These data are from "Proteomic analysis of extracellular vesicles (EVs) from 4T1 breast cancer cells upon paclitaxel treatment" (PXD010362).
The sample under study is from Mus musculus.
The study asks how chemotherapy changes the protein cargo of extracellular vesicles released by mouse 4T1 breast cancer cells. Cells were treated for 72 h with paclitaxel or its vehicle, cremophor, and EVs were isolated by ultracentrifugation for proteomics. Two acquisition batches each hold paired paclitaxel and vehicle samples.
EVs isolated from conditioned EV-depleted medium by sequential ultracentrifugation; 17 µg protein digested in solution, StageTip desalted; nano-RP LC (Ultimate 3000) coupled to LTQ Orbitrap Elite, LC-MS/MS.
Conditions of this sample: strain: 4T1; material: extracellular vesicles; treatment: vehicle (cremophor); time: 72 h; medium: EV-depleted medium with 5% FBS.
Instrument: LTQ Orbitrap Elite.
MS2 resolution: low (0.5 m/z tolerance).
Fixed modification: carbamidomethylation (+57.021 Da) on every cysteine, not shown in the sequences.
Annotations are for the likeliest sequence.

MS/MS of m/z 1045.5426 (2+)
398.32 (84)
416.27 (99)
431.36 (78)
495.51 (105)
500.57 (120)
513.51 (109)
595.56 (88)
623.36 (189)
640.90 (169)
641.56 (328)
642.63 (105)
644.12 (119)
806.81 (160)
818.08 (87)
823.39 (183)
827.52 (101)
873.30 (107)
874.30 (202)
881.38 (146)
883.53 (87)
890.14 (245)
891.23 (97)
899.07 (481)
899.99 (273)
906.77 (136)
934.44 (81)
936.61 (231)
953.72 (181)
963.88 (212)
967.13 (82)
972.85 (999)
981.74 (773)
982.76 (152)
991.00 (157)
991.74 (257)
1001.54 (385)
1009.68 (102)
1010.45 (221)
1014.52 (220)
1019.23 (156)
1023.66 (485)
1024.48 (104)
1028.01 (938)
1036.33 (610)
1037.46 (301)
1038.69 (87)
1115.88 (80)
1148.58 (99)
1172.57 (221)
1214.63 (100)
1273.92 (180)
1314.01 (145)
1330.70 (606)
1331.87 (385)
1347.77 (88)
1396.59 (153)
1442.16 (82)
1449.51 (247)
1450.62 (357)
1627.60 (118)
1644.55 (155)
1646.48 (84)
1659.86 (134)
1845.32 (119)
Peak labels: 431.36: y3+, 641.56: y5+, 1115.88: y10+, 1172.57: y11+, 1330.70: y13+, 953.72: y18++, 1449.51: b15+, 1659.86: b17+, 899.07: b18++, 972.85: b19++, 623.36: y5-H2O+, 1010.45: y9-H2O+ or y19++, 1036.33: prec-H2O++, 642.63: y5+ M+1, 1331.87: y13+ M+1
Match: ALCTGEKGTGSTTGKPLHFK
Match probability: 99%
Modified residues: only the fixed ones | Formula: C90H148N26O29S | Calculated mass: 2089.0626 Da | Precursor error: +3.8 ppm | Share of listed intensity explained: 35% | Cleavages seen: 8 of 19 | From protein: Peptidyl-prolyl cis-trans isomerase D (Ppid, Q9CR16) | Protein positions: 50-69 | Protein's organism: Mus musculus